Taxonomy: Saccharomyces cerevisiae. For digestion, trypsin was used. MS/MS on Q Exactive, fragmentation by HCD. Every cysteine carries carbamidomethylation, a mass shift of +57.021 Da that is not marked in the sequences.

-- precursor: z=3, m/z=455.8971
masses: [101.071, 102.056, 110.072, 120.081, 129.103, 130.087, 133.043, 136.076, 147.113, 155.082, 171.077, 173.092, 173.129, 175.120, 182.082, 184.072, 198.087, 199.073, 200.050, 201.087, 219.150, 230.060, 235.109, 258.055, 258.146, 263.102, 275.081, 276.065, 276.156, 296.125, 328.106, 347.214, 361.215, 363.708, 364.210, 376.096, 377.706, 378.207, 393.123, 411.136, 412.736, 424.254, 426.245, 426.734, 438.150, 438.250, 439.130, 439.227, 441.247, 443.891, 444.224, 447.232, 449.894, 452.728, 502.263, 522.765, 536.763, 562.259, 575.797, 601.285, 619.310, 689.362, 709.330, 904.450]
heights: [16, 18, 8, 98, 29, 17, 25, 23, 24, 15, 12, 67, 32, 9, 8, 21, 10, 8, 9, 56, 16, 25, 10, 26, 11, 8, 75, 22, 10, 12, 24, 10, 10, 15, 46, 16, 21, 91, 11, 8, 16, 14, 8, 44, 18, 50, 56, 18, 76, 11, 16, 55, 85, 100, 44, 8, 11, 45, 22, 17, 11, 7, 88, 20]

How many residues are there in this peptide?
The peptide is 11 residues long.

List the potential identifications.
* QSFVSQQREEK	confident

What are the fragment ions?
m/z 101.071: a1
m/z 102.056: imm(E)
m/z 120.081: imm(F)
m/z 129.103: y1-H2O
m/z 130.087: y1-NH3
m/z 147.113: y1
m/z 198.087: b2-H2O
m/z 199.073: b2-NH3
m/z 258.146: y2-H2O
m/z 276.156: y2
m/z 444.224: b4-H2O
m/z 449.894: parent-H2O+++
m/z 452.728: y7++
m/z 502.263: y8++
m/z 536.763: b9-H2O++
m/z 575.797: y9++
m/z 601.285: b10-H2O++
m/z 619.310: y10++
m/z 689.362: y5
m/z 904.450: y7

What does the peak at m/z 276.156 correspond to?
You are looking at y2 at m/z 276.156, which corresponds to the last 2 residues (EK), charge 1+.

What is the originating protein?
Protein KRI1 (KRI1, P42846), residues 155 to 165.

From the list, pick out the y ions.
y1, y2, y5, y7, y8, y9 and y10.